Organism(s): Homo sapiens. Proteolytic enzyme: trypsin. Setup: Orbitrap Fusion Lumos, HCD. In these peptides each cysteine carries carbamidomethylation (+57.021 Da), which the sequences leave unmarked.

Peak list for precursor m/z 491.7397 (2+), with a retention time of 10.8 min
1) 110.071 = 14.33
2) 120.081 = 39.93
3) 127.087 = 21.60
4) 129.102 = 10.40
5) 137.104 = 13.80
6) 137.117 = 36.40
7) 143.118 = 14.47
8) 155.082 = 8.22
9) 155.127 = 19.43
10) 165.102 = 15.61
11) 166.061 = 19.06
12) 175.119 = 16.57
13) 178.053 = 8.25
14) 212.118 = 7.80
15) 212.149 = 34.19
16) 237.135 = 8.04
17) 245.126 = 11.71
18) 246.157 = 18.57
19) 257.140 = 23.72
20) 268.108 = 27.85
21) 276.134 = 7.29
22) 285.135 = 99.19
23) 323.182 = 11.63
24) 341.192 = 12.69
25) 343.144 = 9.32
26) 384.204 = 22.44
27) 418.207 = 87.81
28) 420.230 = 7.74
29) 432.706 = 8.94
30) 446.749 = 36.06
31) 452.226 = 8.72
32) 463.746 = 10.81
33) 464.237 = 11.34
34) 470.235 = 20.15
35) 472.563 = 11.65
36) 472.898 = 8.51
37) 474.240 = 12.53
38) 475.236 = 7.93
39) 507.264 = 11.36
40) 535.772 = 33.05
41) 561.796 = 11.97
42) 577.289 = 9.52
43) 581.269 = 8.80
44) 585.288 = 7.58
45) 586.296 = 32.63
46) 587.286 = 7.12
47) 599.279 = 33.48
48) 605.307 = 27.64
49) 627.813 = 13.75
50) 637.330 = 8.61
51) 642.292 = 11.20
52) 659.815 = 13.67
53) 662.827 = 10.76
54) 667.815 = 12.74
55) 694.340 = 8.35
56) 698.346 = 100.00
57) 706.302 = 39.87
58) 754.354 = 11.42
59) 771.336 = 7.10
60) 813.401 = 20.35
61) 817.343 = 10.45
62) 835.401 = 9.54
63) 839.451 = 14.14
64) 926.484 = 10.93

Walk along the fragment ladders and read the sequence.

The precursor ion at m/z 491.7397 carries charge 2+, so its neutral mass is 981.465 Da.

We read the y series from the C-terminus, starting from water plus a proton (19.018):
y1 155.127: +136.109 = K(+8.01)
y2 212.149: +57.022 = G
y3 341.192: +129.043 = E
y4 470.235: +129.043 = E
y5 599.279: +129.044 = E
y6 698.346: +99.067 = V
y7 835.401: +137.055 = H
Gap from the last y ion to MH+: 147.07 = F

Start at 1.007 (a proton) and follow the b series from the N-terminus:
b2 285.135: +284.128 = perhaps F + H (order unknown)
b3 384.204: +99.069 = V
b5 642.292: +258.088 = tentatively E + E
b6 771.336: +129.044 = E
Interval from the last b ion to the full peptide (MH+ less H2O): 193.13 = a gap (residues unknown)

FHVEEEGK[+8.0142] matches; calculated mass 981.465 Da.

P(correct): 0.99
Fragment ions:
| m/z | ion |
|---|---|
| 155.13 | y1 |
| 212.15 | y2 |
| 341.19 | y3 |
| 470.24 | y4 |
| 599.28 | y5 |
| 698.35 | y6 |
| 835.40 | y7 |
| 418.21 | y7 2+ |
| 285.14 | b2 |
| 384.20 | b3 |
| 642.29 | b5 |
| 771.34 | b6 |
| 137.12 | y1-H2O |
| 323.18 | y3-H2O |
| 452.23 | y4-H2O |
| 581.27 | y5-H2O |
| 257.14 | a2 |
| 237.14 | internal-HV |
| 110.07 | imm(H) |
| 120.08 | imm(F) |